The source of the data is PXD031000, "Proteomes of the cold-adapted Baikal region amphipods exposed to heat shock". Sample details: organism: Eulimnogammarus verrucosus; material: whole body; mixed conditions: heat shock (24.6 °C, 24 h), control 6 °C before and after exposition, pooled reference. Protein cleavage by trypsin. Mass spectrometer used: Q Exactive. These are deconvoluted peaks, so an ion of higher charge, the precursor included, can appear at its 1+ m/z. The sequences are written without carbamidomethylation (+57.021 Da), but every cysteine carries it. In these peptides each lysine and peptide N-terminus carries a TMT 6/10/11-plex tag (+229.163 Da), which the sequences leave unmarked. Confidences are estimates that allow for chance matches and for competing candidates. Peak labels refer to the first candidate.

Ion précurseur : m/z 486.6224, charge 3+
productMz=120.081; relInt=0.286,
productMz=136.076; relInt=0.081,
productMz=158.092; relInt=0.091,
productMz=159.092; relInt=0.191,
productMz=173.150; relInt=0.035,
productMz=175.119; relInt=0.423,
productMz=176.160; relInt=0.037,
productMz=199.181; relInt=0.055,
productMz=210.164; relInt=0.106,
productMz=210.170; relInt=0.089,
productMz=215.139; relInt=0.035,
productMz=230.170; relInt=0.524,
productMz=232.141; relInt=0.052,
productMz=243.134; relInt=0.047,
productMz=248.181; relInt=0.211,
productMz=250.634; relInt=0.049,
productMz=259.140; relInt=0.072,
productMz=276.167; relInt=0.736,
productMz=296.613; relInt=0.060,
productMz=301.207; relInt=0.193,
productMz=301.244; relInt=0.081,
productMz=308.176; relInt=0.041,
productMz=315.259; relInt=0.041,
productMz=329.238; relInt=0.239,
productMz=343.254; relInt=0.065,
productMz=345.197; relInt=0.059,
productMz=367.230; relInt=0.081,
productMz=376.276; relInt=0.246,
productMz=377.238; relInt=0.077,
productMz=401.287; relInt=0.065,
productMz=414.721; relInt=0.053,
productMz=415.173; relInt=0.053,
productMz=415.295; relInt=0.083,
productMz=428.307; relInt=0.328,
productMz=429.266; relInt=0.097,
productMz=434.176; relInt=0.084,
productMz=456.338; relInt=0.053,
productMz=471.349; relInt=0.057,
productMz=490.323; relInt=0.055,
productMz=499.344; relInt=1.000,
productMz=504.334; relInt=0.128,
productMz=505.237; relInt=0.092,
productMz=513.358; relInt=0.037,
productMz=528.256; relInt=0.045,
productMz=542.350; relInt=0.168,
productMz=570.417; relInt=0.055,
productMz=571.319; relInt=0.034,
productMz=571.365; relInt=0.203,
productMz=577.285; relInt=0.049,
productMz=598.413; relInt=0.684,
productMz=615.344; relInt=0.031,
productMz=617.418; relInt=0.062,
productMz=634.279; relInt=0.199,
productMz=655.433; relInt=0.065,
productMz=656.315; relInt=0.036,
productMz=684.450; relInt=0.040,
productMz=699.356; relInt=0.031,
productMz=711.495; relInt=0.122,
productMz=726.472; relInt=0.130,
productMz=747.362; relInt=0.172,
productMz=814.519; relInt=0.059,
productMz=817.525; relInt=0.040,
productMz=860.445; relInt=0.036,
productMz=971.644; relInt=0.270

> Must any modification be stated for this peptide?
Negative.

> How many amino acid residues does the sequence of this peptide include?
A total of 11 residues.

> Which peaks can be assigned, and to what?
m/z 175.119: y1 +R
m/z 276.167: y2 +T
m/z 505.237: y4 +ND
m/z 634.279: y5 +E
m/z 747.362: y6 +L
m/z 860.445: y7 +L
m/z 329.238: b1 +V
m/z 428.307: b2 +V
m/z 499.344: b3 +A
m/z 598.413: b4 +V
m/z 711.495: b5 +L
m/z 158.092: y1-NH3
m/z 259.140: y2-NH3
m/z 301.244: a1
m/z 471.349: a3
m/z 570.417: a4
m/z 215.139: LE-CO internal
m/z 243.134: LE internal
m/z 230.170: intact tag

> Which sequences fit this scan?
VVAVLLENDTR [confident]

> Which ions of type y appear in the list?
y1, y2, y4, y5, y6 and y7.

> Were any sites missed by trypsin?
It has none.